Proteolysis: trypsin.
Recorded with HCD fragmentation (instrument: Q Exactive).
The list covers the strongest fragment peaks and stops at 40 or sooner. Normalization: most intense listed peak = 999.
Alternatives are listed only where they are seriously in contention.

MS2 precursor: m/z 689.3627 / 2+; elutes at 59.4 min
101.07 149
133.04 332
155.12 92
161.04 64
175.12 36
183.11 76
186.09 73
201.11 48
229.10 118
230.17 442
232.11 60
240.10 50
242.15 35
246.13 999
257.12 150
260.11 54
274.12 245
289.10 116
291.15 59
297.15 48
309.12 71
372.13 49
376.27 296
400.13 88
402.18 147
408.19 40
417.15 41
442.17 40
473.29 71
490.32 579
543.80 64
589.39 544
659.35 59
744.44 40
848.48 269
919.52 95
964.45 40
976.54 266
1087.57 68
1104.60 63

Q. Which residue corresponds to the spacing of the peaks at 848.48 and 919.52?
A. Spacing 71.04 -> alanine (A), residue mass 71.04.

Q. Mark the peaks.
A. 376.27 is y1+ +K(tmt); 490.32 is y2+ +N; 589.39 is y3+ +V; 848.48 is y5+ +C(cam)V; 919.52 is y6+ +A; 976.54 is y7+ +G; 1104.60 is y8+ +Q; 274.12 is b2+ +C(cam)L; 402.18 is b3+ +Q; 473.29 is y2-NH3+; 1087.57 is y8-NH3+; 442.17 is b4-NH3+; 133.04 is a1+; 246.13 is a2+; 186.09 is QG internal; 232.11 is C(cam)V-CO internal; 242.15 is LQ internal; 257.12 is QGA internal; 260.11 is C(cam)V internal; 289.10 is GAC(cam) internal; 417.15 is QGAC(cam) internal; 101.07 is immonium Q; 230.17 is cleaved tag

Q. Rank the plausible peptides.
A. C(cam)LQGAC(cam)VVNK(tmt), probability 0.99

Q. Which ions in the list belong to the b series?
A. b2 and b3.

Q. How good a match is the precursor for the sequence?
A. Referenced to the computed m/z of 689.3626, the error is +0.1 ppm.